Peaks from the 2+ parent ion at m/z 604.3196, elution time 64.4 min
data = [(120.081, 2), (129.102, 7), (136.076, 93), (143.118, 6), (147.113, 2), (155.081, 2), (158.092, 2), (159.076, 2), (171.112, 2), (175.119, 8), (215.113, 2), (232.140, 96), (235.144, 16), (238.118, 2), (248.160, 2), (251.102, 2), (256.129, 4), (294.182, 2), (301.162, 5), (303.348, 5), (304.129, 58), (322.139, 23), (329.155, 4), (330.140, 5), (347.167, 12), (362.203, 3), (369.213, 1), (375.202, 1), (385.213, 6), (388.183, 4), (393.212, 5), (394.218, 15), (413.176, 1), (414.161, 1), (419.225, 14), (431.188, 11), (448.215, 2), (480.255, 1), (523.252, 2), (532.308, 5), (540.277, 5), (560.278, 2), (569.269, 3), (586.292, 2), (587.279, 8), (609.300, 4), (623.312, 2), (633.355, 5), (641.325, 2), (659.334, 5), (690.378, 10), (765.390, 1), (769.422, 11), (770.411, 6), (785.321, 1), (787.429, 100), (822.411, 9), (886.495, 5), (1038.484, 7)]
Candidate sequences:
  ASYVPGTLGNTK (confident, 99%)
Modifications: none; Monoisotopic mass: 1206.6245 Da; Matched intensity: 62%; Bonds covered: 10 of 11; Measured neutral mass: 1206.625 Da; Residues whose order the peaks leave open: A1-S2
Explained peaks: 787.429 (y8); 136.076 (imm Y); 304.129 (b3-H2O); 322.139 (b3); 394.218 (y8++); 419.225 (y4); 769.422 (y8-H2O); 690.378 (y7); 129.102 (y1-H2O); 385.213 (y8-H2O++); 143.118 (int. LG-CO); 540.277 (int. PGTLGN); 633.355 (y6); 886.495 (y9); 532.308 (y5); 256.129 (int. PGT); 362.203 (y3); 251.102 (int. SY); 171.112 (int. LG); 159.076 (b2); 248.160 (y2); 147.113 (y1); 155.081 (int. PG); 238.118 (int. PGT-H2O); 369.213 (int. PGTL)

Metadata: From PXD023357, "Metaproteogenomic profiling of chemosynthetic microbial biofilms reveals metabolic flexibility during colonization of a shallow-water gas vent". The sample: organism: microbial mat metagenome (Epsilon- and Gammaproteobacteria); material: filamentous microbial biofilm; setting: shallow-water marine gas vent, about 3 m depth; extract: total protein, Laemmli buffer and urea, in-gel trypsin digest; method: label-free nanoLC-MS/MS, C18, Q Exactive HF, data-dependent acquisition. Digestion protease: trypsin.